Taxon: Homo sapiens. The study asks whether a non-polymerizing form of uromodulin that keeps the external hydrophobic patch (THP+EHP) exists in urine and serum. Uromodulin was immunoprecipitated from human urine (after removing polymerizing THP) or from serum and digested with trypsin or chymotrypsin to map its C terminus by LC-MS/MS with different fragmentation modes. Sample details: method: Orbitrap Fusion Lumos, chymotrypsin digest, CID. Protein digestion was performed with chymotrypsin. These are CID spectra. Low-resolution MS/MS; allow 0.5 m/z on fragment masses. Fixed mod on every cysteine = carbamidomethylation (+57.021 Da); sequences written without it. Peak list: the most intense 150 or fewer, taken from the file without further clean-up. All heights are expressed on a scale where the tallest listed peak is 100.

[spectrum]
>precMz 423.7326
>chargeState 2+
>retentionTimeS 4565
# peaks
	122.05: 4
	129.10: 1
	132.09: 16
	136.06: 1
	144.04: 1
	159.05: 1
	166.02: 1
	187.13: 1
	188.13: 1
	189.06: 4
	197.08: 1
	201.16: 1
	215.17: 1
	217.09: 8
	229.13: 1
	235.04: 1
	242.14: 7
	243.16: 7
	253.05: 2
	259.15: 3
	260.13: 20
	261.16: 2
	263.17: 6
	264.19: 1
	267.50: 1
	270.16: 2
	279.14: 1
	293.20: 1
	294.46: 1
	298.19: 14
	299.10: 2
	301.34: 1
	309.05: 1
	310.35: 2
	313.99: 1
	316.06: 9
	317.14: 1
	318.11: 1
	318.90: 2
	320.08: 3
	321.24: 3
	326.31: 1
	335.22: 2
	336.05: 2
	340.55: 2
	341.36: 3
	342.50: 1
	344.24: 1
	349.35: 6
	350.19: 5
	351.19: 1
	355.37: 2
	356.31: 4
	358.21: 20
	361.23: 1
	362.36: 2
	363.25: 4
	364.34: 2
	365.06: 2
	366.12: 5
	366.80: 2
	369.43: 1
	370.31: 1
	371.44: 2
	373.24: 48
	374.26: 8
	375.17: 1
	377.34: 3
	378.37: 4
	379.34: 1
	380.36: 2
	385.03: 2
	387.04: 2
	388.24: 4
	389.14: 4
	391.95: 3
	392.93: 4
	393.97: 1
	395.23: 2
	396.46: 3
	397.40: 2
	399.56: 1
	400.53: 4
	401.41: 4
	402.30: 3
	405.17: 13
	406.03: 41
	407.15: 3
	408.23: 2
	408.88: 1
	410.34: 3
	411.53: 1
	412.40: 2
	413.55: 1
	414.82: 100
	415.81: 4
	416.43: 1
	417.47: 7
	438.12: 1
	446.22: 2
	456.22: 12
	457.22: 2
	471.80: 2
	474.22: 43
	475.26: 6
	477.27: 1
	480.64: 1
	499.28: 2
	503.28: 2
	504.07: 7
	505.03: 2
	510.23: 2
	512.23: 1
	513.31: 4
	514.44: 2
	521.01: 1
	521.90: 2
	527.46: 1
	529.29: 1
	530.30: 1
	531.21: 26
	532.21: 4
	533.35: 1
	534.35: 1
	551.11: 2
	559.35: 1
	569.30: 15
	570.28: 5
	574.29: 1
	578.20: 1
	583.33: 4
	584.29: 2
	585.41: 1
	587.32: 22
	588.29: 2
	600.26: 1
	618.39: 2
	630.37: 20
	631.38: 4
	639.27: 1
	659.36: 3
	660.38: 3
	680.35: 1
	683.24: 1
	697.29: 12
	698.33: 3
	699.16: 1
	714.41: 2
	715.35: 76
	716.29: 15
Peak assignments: 132.09: y1; 189.06: a2; 217.09: b2; 242.14: y2-H2O; 243.16: y2-NH3; 260.13: y2; 298.19: b3-H2O; 316.06: b3; 373.24: y3; 374.26: y3 isotope; 414.82: parent-H2O++; 456.22: b5-H2O; 474.22: y4 or b5; 513.31: y5-H2O; 531.21: y5; 532.21: y5 isotope; 569.30: b6-H2O; 570.28: b6-H2O isotope; 587.32: b6; 588.29: b6 isotope; 630.37: y6; 631.38: y6 isotope; 697.29: b7-H2O; 714.41: y7-NH3; 715.35: b7; 716.29: b7 isotope
Top candidate: DTVGTIQL
ID confidence: 99%
Precursor mass error: +1.4 ppm; Matched intensity: 61%; Bond coverage: 5 of 7; Measured neutral mass: 845.451 Da